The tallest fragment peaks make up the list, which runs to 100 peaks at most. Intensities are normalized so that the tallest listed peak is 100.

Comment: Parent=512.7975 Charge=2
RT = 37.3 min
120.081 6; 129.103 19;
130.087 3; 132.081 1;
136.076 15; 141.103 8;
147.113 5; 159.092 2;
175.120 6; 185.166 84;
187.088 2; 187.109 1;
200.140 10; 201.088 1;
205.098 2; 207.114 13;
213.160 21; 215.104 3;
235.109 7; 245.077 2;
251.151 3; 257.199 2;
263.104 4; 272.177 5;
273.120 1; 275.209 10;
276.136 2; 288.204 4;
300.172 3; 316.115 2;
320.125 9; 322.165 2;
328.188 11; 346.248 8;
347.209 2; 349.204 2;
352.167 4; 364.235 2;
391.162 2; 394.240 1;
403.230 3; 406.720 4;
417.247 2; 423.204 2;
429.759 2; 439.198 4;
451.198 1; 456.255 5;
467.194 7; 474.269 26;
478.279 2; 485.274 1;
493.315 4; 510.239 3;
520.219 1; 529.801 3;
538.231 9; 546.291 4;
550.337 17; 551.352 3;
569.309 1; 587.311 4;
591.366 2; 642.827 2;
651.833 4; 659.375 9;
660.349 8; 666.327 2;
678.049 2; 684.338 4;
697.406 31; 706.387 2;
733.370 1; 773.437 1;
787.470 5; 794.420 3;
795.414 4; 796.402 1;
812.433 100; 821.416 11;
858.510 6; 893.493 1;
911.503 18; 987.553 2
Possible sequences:
1) LVDFGFAKK (confidence 99%)
Calculated monoisotopic mass: 1023.5753 Da
Error: +5.0 ppm
Bond coverage: 8 of 8
Measured neutral mass: 1023.580 Da
Order not shown by the fragments: none
Ions assigned:
mz,ion
147.113,y1
275.209,y2
346.248,y3
493.315,y4
550.337,y5
697.406,y6
349.204,y6++
812.433,y7
406.720,y7++
911.503,y8
456.255,y8++
213.160,b2
328.188,b3
129.103,y1-H2O
130.087,y1-NH3
257.199,y2-H2O
794.420,y7-H2O
795.414,y7-NH3
893.493,y8-H2O
185.166,a2
187.109,int. VD-CO
200.140,int. AK
205.098,int. FG
215.104,int. VD
235.109,int. DF-CO
263.104,int. DF
276.136,int. GFA
320.125,int. DFG
347.209,int. FAK
352.167,int. FGF
423.204,int. FGFA
467.194,int. DFGF
120.081,F immonium

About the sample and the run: The sample under study is from Homo sapiens. The proteins had been digested by trypsin. Method used for fragmentation: HCD.